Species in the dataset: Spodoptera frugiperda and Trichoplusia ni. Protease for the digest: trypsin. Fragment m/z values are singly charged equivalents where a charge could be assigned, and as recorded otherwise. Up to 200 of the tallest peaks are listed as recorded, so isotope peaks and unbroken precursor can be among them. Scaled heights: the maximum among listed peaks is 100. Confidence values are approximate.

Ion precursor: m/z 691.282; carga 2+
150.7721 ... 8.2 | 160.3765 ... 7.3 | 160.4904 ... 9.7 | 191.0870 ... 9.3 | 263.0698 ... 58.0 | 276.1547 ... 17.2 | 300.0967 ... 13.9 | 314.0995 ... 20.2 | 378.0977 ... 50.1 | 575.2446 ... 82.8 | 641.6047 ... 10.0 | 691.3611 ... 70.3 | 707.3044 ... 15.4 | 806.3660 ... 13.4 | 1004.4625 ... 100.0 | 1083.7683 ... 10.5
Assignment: M[Oxidation]DDPTVNW[Oxidation]DEK
Est. probability: 0.70
Measured neutral mass: 1380.549 Da
Fragment annotation: 263.07 b2, 276.15 y2, 314.10 b3-CH4SO, 378.10 b3, 575.24 y4-H2O, 707.30 y5, 806.37 y6, 1004.46 y8